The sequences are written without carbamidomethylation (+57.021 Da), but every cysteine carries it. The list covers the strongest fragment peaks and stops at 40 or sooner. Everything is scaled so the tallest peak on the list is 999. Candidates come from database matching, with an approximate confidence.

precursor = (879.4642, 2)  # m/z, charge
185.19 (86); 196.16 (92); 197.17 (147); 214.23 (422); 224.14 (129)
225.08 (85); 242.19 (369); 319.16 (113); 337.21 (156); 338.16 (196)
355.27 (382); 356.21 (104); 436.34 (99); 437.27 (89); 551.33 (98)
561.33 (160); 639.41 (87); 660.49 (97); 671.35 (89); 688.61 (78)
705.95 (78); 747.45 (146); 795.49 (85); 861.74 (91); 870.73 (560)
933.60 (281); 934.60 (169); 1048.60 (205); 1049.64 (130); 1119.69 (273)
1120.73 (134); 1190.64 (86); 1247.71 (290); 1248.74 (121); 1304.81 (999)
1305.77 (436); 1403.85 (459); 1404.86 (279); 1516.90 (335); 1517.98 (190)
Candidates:
* QILVGGAADWSVLEGSR | secure, 99%
Calculated mass: 1756.9108 Da | Mass error: +1.7 ppm | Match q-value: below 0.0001 | Protein match: Kinesin motor domain-containing protein (TGME49_267370, S8EYX5) | Position in protein: 511-527 | Taxon: Toxoplasma gondii | Neutral mass: 1756.914 Da | Stretches of unproven order: Q1-I2, L13-E14, G15-R17
What each peak is: 1304.81 = y13 | 870.73 = prec-18^2 | 1403.85 = y14 | 1305.77 = y13 isotope | 214.23 = a2 | 355.27 = b3 | 242.19 = b2 | 1516.90 = y15 | 1247.71 = y12 | 933.60 = y8 | 1404.86 = y14 isotope | 1119.69 = y10 | 1048.60 = y9 | 338.16 = b3-17 | 1517.98 = y15 isotope | 934.60 = y8 isotope | 561.33 = y5 | 337.21 = b3-18 | 747.45 = y7 | 1120.73 = y10 isotope | 1049.64 = y9 isotope | 224.14 = b2-18 | 1248.74 = y12 isotope | 319.16 = y3 | 356.21 = b3 isotope | 436.34 = b4-18 | 551.33 = b6-17 | 660.49 = y6 | 639.41 = b7 | 1190.64 = y11

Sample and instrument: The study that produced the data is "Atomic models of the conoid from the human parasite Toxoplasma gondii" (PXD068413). The biological material was derived from Toxoplasma gondii. Digestion: trypsin. The data come from Orbitrap Eclipse. Fragment m/z values are accurate only to about 0.5.